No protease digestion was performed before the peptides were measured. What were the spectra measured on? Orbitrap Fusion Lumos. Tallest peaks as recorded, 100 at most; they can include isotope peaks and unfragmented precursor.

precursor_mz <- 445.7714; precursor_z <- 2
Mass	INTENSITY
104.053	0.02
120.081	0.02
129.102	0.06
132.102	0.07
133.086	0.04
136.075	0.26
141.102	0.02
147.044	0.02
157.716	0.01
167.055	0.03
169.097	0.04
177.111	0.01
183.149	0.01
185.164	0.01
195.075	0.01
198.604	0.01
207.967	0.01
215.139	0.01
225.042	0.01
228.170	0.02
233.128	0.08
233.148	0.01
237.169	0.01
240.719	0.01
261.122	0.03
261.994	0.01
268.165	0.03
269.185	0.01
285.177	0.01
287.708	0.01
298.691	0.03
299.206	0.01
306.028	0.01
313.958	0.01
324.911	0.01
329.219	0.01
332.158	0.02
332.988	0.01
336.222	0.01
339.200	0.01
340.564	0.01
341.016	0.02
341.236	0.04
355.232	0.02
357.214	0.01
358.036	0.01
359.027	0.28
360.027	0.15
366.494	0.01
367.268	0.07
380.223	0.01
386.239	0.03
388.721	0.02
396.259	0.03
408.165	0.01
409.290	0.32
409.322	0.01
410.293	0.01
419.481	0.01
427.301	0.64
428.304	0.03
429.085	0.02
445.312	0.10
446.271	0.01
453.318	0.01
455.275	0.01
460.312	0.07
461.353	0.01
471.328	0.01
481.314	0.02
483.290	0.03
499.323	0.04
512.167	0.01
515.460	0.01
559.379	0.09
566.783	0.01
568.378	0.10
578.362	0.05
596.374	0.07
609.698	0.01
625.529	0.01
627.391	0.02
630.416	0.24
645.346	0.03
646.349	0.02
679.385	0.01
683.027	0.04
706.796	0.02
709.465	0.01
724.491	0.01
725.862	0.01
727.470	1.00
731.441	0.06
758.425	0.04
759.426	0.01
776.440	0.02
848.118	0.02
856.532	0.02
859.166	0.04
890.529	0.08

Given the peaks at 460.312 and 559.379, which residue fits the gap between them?
Spacing 99.067 -> valine (V), residue mass 99.068.

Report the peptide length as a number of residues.
The peptide is 8 residues long.

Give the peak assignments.
132.102 = y_1 +L; 460.312 = y_4 +KSL; 559.379 = y_5 +V; 630.416 = y_6 +A; 727.470 = y_7 +P; 261.122 = b_2 +YP; 332.158 = b_3 +A; 380.223 = b_7 2+; 355.232 = y_7-H2O 2+; 233.128 = a_2; 890.529 = precursor; 141.102 = PA-CO internal; 169.097 = PA internal; 228.170 = VK internal; 268.165 = PAV internal; 299.206 = AVK internal; 329.219 = KSL internal; 386.239 = AVKS internal; 396.259 = PAVK internal; 483.290 = PAVKS internal; 596.374 = PAVKSL internal; 136.075 = immonium Y

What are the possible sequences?
1) YPAVKSLL [0.98]

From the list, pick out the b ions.
b2, b3 and b7.